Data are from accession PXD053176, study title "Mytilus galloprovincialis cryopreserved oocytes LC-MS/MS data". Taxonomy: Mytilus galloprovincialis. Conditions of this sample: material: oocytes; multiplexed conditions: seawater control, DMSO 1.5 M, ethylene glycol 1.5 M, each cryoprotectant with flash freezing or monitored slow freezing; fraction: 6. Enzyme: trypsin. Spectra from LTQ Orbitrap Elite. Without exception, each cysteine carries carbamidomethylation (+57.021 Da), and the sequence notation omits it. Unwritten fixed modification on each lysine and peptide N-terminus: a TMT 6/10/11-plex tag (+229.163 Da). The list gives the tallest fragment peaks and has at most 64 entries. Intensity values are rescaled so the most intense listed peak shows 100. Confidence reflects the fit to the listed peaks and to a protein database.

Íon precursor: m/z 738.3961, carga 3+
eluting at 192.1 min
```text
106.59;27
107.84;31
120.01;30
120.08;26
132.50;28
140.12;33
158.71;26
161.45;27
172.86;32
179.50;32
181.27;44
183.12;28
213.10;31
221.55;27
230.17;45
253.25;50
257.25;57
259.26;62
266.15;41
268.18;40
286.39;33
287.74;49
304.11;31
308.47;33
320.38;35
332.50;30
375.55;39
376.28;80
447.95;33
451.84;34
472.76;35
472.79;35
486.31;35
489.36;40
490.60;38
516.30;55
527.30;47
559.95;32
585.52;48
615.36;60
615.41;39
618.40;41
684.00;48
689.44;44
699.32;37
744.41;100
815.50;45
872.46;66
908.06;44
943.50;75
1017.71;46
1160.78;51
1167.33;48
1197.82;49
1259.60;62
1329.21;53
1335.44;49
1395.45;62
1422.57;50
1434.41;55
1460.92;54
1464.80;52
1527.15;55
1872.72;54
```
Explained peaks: y1 +K = 376.28, y2 +I = 489.36, y3 +E = 618.40, y4 +A = 689.44, b3 +ATN = 516.30, b4 +V = 615.36, b5 +E = 744.41, b6 +Q = 872.46, b7 +A = 943.50, F immonium = 120.08, intact tag = 230.17
Putative peptide: ATNVEQAFMTMAAEIK
Certainty: 99%
Mods: only the fixed ones; Calculated mass: 2212.1638 Da; Backbone bonds with an ion: 9 of 15; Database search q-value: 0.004; Organism: Mytilus galloprovincialis; Specificity: one end was not made by the enzyme; Residues the ladder does not order: A1-N3, F8-A12